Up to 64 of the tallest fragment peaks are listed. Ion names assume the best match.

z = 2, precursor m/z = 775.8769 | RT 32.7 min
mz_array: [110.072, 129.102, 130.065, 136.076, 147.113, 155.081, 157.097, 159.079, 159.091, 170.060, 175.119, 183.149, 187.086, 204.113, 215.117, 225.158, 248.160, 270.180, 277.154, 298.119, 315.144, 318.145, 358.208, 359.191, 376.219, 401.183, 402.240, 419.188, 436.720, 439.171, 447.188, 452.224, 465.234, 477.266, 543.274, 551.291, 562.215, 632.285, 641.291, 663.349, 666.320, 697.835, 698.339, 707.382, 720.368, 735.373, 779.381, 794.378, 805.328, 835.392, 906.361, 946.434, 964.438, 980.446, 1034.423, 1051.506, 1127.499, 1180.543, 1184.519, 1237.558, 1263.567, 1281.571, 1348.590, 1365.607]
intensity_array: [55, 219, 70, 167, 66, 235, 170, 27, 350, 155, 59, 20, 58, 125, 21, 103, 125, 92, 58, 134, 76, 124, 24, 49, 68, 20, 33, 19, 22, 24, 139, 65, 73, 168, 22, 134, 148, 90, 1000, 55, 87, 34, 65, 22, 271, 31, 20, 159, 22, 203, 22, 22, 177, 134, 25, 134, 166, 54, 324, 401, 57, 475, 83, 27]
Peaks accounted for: 129.102 a2+ | 136.076 imm(Y) | 147.113 y1+ | 155.081 internal PG | 157.097 b2+ | 159.091 imm(W) | 248.160 y2+ | 270.180 b3+ | 318.145 internal PGY | 358.208 y3-H2O+ | 359.191 y3-NH3+ | 376.219 y3+ | 447.188 internal PGYE | 477.266 y4+ | 562.215 internal PGYED | 632.285 y11-H2O++ | 641.291 y11++ | 663.349 y5+ | 697.835 y12++ | 720.368 y6+ | 835.392 y7+ | 946.434 y8-H2O+ | 964.438 y8+ | 1127.499 y9+ | 1184.519 y10+ | 1263.567 y11-H2O+ | 1281.571 y11+
Plausible peptides: {"GVLPGYEDGWTQTK": "high, 99%"}
Mods: none
Precursor mass error: -1.3 ppm
Matched intensity: 65%
Backbone bonds with an ion: 12 of 13
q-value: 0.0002
Measured neutral mass: 1549.739 Da

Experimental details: The peptides come from proteins digested with trypsin. Mass spectrometer used: Q Exactive.